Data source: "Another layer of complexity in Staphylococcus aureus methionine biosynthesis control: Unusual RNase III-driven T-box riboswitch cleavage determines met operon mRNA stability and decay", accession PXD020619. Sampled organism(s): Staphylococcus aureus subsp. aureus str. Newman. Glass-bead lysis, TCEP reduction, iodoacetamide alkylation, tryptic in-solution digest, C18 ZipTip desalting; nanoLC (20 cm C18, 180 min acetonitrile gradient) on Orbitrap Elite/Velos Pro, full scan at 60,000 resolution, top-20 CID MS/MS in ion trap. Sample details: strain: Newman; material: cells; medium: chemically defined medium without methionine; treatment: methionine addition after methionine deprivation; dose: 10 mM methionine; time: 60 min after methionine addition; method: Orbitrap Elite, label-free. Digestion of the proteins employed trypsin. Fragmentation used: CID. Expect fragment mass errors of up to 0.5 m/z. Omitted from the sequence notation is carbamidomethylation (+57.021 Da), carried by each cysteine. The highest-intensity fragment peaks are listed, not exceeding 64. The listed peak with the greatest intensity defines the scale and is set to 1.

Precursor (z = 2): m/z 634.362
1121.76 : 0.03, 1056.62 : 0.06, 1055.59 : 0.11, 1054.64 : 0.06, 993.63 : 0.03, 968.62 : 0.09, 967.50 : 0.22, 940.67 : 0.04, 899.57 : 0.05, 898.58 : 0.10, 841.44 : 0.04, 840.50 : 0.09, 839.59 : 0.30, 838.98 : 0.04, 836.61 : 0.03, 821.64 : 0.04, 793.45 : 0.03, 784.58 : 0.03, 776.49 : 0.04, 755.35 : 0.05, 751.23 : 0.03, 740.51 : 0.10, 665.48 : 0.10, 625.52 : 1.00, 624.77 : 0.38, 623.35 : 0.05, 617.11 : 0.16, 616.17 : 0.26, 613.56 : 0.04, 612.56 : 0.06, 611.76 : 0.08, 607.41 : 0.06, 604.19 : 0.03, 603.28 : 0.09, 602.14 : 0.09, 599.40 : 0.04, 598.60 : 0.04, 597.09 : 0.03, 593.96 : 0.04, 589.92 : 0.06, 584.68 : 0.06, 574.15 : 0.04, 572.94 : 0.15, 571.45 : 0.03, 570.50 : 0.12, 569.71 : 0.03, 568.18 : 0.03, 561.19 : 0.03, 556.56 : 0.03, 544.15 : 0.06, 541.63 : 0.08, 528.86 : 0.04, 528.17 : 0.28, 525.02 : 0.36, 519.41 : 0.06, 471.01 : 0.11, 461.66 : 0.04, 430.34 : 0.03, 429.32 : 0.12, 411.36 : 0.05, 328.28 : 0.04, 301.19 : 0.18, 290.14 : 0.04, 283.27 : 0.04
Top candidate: VIDFQHVKPGK
Assignment confidence: 0.99
Modifications: none; Calculated mass: 1266.7085 Da; Matched intensity: 48%; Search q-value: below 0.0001; Protein: Elongation factor P (efp, A6QH73); Protein positions: 22-32; Organism: Staphylococcus aureus; Residues the ladder does not order: V1-I2, P9-G10
Explained peaks: 283.27 y3-H2O | 301.19 y3 | 328.28 b3 | 429.32 y4 | 430.34 y4 13C | 471.01 y8++ | 528.17 y5 or y9++ | 625.52 precursor-H2O++ | 665.48 y6 | 740.51 b6 | 776.49 y7-NH3 | 793.45 y7 | 839.59 b7 | 840.50 b7 13C | 940.67 y8 | 967.50 b8 | 968.62 b8 13C | 1055.59 y9 | 1056.62 y9 13C | 1121.76 b10